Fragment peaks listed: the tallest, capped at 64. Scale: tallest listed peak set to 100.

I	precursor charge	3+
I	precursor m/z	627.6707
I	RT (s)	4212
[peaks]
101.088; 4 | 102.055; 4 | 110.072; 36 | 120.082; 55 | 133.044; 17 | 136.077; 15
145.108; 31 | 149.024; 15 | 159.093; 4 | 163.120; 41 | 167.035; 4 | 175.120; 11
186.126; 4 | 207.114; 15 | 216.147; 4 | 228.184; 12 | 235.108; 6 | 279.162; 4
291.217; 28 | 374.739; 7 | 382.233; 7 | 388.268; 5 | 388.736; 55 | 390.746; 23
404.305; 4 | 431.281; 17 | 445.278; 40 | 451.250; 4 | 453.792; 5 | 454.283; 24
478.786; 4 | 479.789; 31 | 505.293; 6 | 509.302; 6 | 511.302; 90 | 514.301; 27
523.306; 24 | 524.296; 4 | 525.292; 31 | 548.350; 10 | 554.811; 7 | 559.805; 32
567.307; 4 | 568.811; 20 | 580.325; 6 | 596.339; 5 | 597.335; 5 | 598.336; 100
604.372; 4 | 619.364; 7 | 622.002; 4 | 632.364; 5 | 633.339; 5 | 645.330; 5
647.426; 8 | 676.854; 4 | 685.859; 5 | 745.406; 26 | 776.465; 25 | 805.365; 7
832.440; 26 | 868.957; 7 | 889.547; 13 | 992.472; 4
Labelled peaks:
E immonium: 102.06
F immonium: 120.08
C(cam) immonium: 133.04
Y immonium: 136.08
internal SF-CO: 207.11
internal SF: 235.11
y1: 291.22
b4(2+): 388.74
b5(2+): 445.28
y2: 454.28
y3: 511.30
b6(2+): 525.29
b2: 548.35
b7-H2O(2+): 559.81
b7(2+): 568.81
y4-H2O: 580.33
y4: 598.34
precursor-NH3(3+): 622.00
b8-H2O(2+): 633.34
b3: 647.43
b9-H2O(2+): 676.85
b9(2+): 685.86
y5: 745.41
b4: 776.47
y6: 832.44
b5: 889.55
y7: 992.47
Rank 1: [+144.1021]-MK[+144.1021]VELC[+57.0215]SFSGYK[+144.1021]
Confidence: 99%
Modified residues: an iTRAQ 4-plex tag on the N-terminus, an iTRAQ 4-plex tag on K2, carbamidomethylation on C6 and an iTRAQ 4-plex tag on K12
Chemical formula: C76[13C]9H137N18[15N]3O22S2
Precursor mass error: +0.1 ppm
Explained intensity: 62%
Bond coverage: 10 of 11
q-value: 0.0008
Source protein: Large ribosomal subunit protein eL24 (RPL24, P83731)
Taxon: Homo sapiens
Precursor neutral mass: 1879.990 Da

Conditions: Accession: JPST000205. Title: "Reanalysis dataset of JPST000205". Sampled organism(s): Homo sapiens. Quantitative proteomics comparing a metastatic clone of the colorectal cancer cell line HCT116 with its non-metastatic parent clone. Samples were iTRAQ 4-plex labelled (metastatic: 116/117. Sample details: strain: HCT116; material: cells; health: colorectal cancer; itraq mix: metastatic clone (116, 117) vs non-metastatic parent clone (114, 115). Proteins were digested with trypsin. Spectrometer: LTQ Orbitrap Velos.